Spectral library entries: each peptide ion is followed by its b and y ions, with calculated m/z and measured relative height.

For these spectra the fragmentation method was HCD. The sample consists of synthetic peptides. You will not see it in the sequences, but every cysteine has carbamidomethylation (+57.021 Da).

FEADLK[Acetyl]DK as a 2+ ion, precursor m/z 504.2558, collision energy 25
147.113:10 y1
262.140:30 y2
277.118:480 b2
348.155:40 b3
432.245:60 y3
463.182:20 b4
545.329:90 y4
660.356:150 y5
731.393:999 y6
860.436:180 y7

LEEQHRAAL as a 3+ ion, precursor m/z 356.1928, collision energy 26
132.102:170 y1
203.139:50 y2
243.134:70 b2
274.176:20 y3
284.172:90 y5++
348.201:60 y6++
397.201:50 b6++
412.722:170 y7++
430.277:240 y4
432.720:40 b7++
468.238:999 b8++
477.244:769 y8++
567.336:390 y5
695.395:220 y6
824.437:20 y7

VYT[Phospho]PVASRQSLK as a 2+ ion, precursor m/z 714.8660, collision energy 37
147.113:170 y1
260.197:60 y2
263.139:200 b2
347.229:20 y3
395.233:20 y7++
444.153:110 b3
444.767:30 y8++
475.287:40 y4
493.293:460 y9++
631.389:40 y5
718.421:180 y6
789.458:649 y7
888.526:290 y8
985.579:999 y9

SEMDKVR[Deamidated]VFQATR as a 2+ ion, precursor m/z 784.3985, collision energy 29
175.119:130 y1
217.082:480 b2
276.167:100 y2
347.204:190 y3
348.122:80 b3
463.149:300 b4
475.262:200 y4
553.327:350 y9++
591.244:250 b5
610.841:160 y10++
622.331:629 y5
676.361:360 y11++
690.313:749 b6
721.399:999 y6
740.882:30 y12++
847.398:40 b7
878.484:809 y7
946.466:40 b8
977.553:599 y8
1105.648:100 y9
1220.675:110 y10
1351.715:30 y11